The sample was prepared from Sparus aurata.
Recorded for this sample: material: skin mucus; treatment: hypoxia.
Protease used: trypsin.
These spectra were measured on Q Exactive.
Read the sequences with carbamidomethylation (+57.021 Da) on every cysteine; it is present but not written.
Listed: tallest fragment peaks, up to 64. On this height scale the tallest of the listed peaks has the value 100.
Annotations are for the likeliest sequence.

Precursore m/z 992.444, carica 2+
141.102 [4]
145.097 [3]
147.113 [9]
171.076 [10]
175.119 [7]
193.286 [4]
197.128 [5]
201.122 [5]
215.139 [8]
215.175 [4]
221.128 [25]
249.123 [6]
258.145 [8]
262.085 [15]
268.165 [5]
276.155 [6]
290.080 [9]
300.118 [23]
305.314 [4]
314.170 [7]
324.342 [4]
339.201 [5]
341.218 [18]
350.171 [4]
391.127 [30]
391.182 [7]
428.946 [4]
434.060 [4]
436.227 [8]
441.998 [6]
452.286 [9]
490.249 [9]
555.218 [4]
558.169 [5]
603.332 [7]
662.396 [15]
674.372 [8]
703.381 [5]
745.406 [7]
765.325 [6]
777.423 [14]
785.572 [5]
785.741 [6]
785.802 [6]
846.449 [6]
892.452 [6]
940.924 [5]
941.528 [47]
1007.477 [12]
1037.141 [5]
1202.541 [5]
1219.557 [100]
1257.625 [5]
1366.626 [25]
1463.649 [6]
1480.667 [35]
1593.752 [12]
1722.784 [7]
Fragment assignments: 175.12 is y1 +R | 436.23 is y3 +NF | 662.40 is y5 +LL | 777.42 is y6 +D | 892.45 is y7 +D | 1007.48 is y8 +D | 1219.56 is y10 +PD | 1366.63 is y11 +F | 1480.67 is y12 +N | 1593.75 is y13 +I | 1722.78 is y14 +E | 262.09 is b2 +TC | 391.13 is b3 +E | 765.33 is b6 +INF | 1202.54 is y10-NH3 | 1463.65 is y12-NH3 | 290.08 is internal CE | 341.22 is internal LLN | 558.17 is internal PDDDD
What it could be: {"TCEINFPDDDDLLNFR": "high, 99%"}
Mods: only the fixed ones
Chemical formula: C85H126N22O31S
Explained intensity: 52%
Backbone bonds with an ion: 11 of 15
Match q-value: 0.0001
Taxon: Sparus aurata
Residues whose order the peaks leave open: T1-C2, P7-D8, N14-F15